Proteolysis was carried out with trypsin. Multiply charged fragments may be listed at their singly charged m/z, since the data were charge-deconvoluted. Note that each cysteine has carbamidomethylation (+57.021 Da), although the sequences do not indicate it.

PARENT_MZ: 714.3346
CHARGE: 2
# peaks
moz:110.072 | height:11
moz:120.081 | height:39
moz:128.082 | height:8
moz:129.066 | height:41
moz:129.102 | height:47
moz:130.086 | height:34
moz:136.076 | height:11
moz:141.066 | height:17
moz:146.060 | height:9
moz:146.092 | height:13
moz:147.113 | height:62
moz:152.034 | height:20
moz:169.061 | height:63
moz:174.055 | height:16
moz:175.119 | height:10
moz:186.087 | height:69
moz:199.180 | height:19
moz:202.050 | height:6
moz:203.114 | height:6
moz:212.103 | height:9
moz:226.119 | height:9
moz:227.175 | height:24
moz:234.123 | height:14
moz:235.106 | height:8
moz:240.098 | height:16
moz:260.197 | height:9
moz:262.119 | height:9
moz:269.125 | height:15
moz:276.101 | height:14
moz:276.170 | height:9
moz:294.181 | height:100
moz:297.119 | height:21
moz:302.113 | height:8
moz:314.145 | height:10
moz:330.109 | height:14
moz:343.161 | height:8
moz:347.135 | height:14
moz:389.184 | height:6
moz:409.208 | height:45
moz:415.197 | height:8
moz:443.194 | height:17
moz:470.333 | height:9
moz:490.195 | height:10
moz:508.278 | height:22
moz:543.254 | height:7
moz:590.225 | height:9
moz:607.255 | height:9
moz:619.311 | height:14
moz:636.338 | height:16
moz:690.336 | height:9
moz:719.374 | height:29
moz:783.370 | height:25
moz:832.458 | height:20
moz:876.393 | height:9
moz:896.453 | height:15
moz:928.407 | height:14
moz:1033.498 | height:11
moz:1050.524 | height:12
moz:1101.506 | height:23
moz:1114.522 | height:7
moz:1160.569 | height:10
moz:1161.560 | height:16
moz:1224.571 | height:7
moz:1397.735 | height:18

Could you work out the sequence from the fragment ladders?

Precursor m/z 714.3346, charge 2+, neutral mass 1426.655 Da.

In the y series, reading runs from the C-terminus and begins at water plus a proton (19.018):
y1 147.113: +128.095 = K
y2 294.181: +147.068 = F
y3 409.208: +115.027 = D
y4 508.278: +99.070 = V
y5 636.338: +128.060 = Q
y6 783.370: +147.032 = M(+15.99)
y7 896.453: +113.083 = L/I
y? 1114.522: +218.069 = a gap that could be A + M(+15.99), or M + S
Difference between MH+ and the last y ion: 313.14 = a gap, not read here

From a start of one proton (1.007), the b ions read from the N-terminal end:
b2 186.087: +185.080 = a gap that could be A + N, or G + Q
b3 314.145: +128.058 = Q

Sequence with mass gaps: [185.080]Q[218.069]LM[Oxidation]QVDFK. Each L may be isoleucine.

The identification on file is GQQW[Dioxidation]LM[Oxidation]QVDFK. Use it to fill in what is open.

The gap of 185.080 is GQ, calculated 185.080.
The gap of 218.069 is W[Dioxidation], calculated 218.069.
The whole peptide comes to 1426.655 Da, against 1426.655 measured.

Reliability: 90%
Matched peaks:
147.113	y1+ +K
294.181	y2+ +F
409.208	y3+ +D
508.278	y4+ +V
636.338	y5+ +Q
783.370	y6+ +M[Oxidation]
896.453	y7+ +L
1114.522	y8+ +W[Dioxidation]
186.087	b2+ +GQ
314.145	b3+ +Q
129.102	y1-H2O+
130.086	y1-NH3+
276.170	y2-H2O+
619.311	y5-NH3+
719.374	y6-CH4SO+
832.458	y7-CH4SO+
1050.524	y8-CH4SO+
1224.571	y9-H2O+
169.061	b2-NH3+
297.119	b3-NH3+
276.101	M[Oxidation]Q internal
343.161	QVD internal
347.135	QW[Dioxidation] internal
389.184	LM[Oxidation]Q internal
490.195	M[Oxidation]QVD internal
607.255	QW[Dioxidation]LM[Oxidation] internal
120.081	immonium F